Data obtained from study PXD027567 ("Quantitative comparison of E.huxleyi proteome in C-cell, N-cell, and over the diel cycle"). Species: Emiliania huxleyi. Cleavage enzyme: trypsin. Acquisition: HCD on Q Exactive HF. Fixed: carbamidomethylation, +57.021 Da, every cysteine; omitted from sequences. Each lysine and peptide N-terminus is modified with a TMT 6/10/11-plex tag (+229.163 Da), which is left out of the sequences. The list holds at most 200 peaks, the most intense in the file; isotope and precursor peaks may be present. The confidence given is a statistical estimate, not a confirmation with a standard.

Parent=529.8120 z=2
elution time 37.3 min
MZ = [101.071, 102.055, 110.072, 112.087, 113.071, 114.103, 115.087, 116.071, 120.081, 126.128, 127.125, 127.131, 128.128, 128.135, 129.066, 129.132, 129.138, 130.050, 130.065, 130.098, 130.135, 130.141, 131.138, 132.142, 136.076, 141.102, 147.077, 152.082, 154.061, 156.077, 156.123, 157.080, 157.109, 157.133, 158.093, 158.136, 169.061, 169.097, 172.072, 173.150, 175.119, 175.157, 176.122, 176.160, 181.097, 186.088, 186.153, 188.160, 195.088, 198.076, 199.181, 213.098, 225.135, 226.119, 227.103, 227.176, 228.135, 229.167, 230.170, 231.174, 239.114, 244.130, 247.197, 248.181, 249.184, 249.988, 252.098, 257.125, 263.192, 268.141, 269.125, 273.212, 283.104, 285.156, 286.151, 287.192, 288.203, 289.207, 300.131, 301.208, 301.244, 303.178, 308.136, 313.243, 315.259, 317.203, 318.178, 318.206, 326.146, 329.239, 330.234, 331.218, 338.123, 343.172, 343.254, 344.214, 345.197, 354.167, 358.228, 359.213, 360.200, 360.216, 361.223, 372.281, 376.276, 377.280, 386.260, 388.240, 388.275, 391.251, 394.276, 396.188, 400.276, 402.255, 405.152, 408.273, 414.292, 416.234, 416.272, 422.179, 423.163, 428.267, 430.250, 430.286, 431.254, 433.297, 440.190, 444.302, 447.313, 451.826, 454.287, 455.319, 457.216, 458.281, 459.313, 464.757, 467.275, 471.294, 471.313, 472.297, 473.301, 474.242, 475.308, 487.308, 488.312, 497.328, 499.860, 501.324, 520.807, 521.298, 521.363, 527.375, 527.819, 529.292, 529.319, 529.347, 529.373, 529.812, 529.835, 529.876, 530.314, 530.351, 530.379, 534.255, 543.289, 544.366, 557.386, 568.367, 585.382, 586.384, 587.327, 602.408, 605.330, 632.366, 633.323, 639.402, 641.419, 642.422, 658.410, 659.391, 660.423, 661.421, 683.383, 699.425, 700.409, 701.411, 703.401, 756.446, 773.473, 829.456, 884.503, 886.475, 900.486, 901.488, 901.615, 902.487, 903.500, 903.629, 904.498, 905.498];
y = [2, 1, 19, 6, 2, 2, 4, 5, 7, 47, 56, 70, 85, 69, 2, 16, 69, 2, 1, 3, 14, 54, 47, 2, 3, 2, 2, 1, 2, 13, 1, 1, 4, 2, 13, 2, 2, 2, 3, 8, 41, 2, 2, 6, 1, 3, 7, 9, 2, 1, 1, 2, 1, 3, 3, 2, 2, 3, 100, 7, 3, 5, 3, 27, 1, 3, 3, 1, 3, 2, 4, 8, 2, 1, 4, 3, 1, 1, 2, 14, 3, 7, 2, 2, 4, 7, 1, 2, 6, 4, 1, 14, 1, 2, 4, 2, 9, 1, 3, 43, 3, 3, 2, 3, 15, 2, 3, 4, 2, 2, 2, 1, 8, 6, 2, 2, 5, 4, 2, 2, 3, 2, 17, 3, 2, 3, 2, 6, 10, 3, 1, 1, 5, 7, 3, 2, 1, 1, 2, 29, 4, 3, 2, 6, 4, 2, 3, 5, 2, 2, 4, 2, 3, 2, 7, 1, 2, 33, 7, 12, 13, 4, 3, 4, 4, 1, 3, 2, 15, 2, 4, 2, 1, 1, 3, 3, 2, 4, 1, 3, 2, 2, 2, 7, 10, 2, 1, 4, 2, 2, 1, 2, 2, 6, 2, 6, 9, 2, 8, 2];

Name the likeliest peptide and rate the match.
ELLNGQR (confidence 99%)

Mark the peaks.
immonium Q = 101.071 | immonium E = 102.055 | immonium R-NH3 = 112.087 | tag reporter = 126.128 | tag reporter = 127.125 | tag reporter = 127.131 | tag reporter = 128.128 | tag reporter = 128.135 | tag reporter = 129.132 | tag reporter = 129.138 | tag reporter = 130.135 | tag reporter = 130.141 | tag reporter = 131.138 | tag reporter isotope = 132.142 | y1-H2O+ = 157.109 | y1-NH3+ = 158.093 | y1+ = 175.119 | y1+ isotope = 176.122 | cleaved tag = 230.170 | cleaved tag isotope = 231.174 | internal LNG = 285.156 | y2-NH3+ = 286.151 | internal NGQ = 300.131 | y2+ = 303.178 | a1+ = 331.218 | y3-NH3+ = 343.172 | b1+ = 359.213 | y3+ = 360.200 | b1+ isotope = 360.216 | b1+ 2nd isotope = 361.223 | a2+ = 444.302 | b2-H2O+ = 454.287 | y4-NH3+ = 457.216 | b2+ = 472.297 | b2+ isotope = 473.301 | y4+ = 474.242 | precursor-H2O++ = 520.807 | precursor-NH3++ = 521.298 | precursor++ = 529.812 | precursor++ isotope = 530.314 | a3+ = 557.386 | b3+ = 585.382 | b3+ isotope = 586.384 | y5+ = 587.327 | y6-NH3+ = 683.383 | b4+ = 699.425 | y6+ = 700.409 | y6+ isotope = 701.411 | b5+ = 756.446 | b6+ = 884.503

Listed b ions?
b1, b2, b3, b4, b5 and b6.

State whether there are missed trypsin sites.
None were missed.